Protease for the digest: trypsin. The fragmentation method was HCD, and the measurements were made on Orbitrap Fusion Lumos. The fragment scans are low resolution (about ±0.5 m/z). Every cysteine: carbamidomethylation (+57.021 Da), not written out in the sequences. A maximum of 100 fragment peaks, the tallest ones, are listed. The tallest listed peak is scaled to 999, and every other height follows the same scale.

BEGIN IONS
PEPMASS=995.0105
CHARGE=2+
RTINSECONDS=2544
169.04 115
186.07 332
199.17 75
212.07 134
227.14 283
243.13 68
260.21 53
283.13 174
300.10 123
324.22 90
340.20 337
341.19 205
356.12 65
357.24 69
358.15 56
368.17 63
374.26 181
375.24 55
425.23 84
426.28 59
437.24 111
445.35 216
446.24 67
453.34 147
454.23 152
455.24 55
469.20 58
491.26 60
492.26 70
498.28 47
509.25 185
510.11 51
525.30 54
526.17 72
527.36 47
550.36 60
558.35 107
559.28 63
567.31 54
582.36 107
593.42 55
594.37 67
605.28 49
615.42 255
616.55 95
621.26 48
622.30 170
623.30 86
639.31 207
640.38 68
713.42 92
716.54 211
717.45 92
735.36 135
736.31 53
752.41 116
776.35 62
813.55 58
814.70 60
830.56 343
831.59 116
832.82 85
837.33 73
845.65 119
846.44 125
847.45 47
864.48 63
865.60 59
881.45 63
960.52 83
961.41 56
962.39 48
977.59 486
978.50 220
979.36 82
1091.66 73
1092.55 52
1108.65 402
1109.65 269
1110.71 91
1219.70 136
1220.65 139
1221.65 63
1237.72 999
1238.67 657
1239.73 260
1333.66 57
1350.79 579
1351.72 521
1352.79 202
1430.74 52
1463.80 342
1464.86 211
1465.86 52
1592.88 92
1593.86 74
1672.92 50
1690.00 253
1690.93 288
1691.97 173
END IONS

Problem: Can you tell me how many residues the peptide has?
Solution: Its length is 18 residues.

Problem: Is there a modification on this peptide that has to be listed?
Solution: Nope.

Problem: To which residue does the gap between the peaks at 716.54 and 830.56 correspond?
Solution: The spacing of 114.02 matches asparagine (N), whose residue mass is 114.04.

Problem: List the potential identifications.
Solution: GQNPELIEMFNTGLANLK
Match confidence: confident, 99%

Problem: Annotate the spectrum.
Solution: 169.04 is b2-NH3, 186.07 is b2, 260.21 is y2, 283.13 is b3-NH3, 300.10 is b3, 357.24 is y3-NH3, 374.26 is y3, 375.24 is y3 iso1, 445.35 is y4, 446.24 is y4 iso1, 498.28 is a5, 509.25 is b5-NH3, 510.11 is b5-NH3 iso1, 526.17 is b5, 558.35 is y5, 615.42 is y6, 616.55 is y6 iso1, 621.26 is b6-H2O, 622.30 is b6-NH3, 623.30 is b6-NH3 iso1, 639.31 is b6, 640.38 is b6 iso1, 716.54 is y7, 717.45 is y7 iso1, 735.36 is b7-NH3, 736.31 is b7-NH3 iso1, 752.41 is b7, 813.55 is y8-NH3, 830.56 is y8, 831.59 is y8 iso1, 845.65 is y15++, 864.48 is b8-NH3, 881.45 is b8, 960.52 is y9-NH3, 961.41 is y9-NH3 iso1, 977.59 is y9, 978.50 is y9 iso1, 1091.66 is y10-NH3, 1092.55 is y10-NH3 iso1, 1108.65 is y10, 1109.65 is y10 iso1, 1219.70 is y11-H2O, 1220.65 is y11-NH3, 1221.65 is y11-NH3 iso1, 1237.72 is y11, 1238.67 is y11 iso1, 1333.66 is y12-NH3, 1350.79 is y12, 1351.72 is y12 iso1, 1463.80 is y13, 1464.86 is y13 iso1, 1592.88 is y14, 1593.86 is y14 iso1, 1672.92 is y15-NH3, 1690.00 is y15, 1690.93 is y15 iso1

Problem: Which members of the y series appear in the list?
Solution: y2, y3, y4, y5, y6, y7, y8, y9, y10, y11, y12, y13, y14 and y15.

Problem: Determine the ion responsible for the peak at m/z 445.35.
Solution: For m/z 445.35, the assignment is y4: the last 4 residues (ANLK), charge 1+.

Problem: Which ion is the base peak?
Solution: m/z 1237.72 represents y11, namely the last 11 residues (EMFNTGLANLK), charge 1+.

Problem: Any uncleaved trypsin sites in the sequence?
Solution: No site was missed.